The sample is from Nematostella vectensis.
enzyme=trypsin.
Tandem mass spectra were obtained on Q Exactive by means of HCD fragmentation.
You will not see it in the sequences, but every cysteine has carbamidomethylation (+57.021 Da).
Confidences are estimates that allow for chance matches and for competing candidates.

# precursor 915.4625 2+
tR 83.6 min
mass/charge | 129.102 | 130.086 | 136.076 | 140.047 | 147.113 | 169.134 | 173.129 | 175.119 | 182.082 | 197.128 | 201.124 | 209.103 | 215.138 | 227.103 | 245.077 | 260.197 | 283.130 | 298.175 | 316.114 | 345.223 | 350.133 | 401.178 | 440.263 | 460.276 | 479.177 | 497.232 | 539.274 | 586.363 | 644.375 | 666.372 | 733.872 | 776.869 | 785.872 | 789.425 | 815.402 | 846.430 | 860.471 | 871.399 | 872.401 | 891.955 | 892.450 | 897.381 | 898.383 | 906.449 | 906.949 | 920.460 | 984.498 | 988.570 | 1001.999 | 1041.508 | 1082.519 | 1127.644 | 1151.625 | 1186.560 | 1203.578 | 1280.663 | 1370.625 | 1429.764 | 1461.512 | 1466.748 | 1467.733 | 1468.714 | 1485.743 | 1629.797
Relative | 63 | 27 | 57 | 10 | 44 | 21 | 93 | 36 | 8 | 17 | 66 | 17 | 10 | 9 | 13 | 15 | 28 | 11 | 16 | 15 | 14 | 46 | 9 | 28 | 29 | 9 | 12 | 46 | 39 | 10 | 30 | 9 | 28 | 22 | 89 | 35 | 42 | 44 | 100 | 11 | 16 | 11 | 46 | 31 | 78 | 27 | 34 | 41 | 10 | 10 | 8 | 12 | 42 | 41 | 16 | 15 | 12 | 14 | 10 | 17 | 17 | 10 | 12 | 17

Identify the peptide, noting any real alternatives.
TVYGEEYKATLDEALK [0.99]

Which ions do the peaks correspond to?
129.102: y1-H2O; 130.086: y1-NH3; 136.076: immonium Y; 147.113: y1; 173.129: a2; 197.128: internal TL-H2O; 201.124: b2; 215.138: internal TL; 245.077: internal DE; 260.197: y2; 316.114: internal GEE; 350.133: internal YGE; 460.276: y4; 479.177: internal YGEE; 733.872: y13++; 776.869: b14-H2O++; 785.872: b14++; 789.425: y7; 815.402: y14++; 860.471: y8; 906.449: precursor-H2O++; 906.949: precursor-NH3++; 988.570: y9; 1041.508: b9; 1151.625: y10; 1280.663: y11; 1370.625: b12; 1466.748: y13; 1629.797: y14

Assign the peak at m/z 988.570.
The m/z 988.570 peak is y9, meaning the last 9 residues (KATLDEALK), charge 1+.

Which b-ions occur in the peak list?
b2, b9, b12 and b14.